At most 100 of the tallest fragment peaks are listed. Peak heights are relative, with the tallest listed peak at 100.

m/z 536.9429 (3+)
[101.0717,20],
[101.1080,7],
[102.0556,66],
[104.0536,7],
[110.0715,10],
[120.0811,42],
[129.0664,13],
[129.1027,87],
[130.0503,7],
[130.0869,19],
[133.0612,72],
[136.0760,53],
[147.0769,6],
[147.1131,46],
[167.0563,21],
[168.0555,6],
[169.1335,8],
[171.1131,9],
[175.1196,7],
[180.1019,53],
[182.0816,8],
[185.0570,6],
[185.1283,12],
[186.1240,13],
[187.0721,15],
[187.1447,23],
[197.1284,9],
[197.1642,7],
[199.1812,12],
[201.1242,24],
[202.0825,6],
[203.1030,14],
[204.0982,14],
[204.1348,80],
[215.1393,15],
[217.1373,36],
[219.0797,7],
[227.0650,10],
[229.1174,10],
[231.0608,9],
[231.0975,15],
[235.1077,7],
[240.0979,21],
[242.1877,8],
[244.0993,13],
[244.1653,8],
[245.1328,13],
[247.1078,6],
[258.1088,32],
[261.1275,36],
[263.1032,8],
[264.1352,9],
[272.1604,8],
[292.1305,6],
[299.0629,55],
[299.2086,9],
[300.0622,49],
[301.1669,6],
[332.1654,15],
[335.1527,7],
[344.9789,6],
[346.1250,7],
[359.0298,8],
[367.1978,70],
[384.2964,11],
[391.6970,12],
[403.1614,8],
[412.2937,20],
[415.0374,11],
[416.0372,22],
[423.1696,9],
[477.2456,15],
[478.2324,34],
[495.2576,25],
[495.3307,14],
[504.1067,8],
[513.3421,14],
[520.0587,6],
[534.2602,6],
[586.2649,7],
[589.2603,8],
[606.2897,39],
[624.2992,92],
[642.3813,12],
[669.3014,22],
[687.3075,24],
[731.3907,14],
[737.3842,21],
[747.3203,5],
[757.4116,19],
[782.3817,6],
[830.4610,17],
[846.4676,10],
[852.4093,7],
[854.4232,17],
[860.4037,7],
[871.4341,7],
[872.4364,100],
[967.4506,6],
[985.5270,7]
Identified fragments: [(101.0717, "imm(Q)"), (101.1080, "a1"), (102.0556, "imm(E)"), (129.1027, "y1-H2O"), (130.0869, "y1-NH3"), (136.0760, "imm(Y)"), (147.1131, "y1"), (186.1240, "y2-H2O"), (204.1348, "y2"), (242.1877, "b2"), (272.1604, "int(GLT)"), (299.2086, "b3"), (346.1250, "int(TED)"), (367.1978, "y3"), (384.2964, "a4"), (412.2937, "b4"), (477.2456, "y4-H2O"), (478.2324, "y4-NH3"), (495.2576, "y4"), (495.3307, "b5-H2O"), (513.3421, "b5"), (534.2602, "int(IEQY)"), (606.2897, "y5-H2O"), (624.2992, "y5"), (642.3813, "b6"), (737.3842, "y6"), (757.4116, "b7"), (852.4093, "y7"), (854.4232, "b8-H2O"), (872.4364, "b8"), (967.4506, "y8"), (985.5270, "b9")]
Suggested sequence: KLGLTEDDIEQYGK - 0.99
Mods: none
Elemental formula: C70H113N17O26
Precursor error: +1.6 ppm
Order not shown by the fragments: K1-L2

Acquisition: Digestion of the proteins employed trypsin. Acquired on Q Exactive HF with HCD.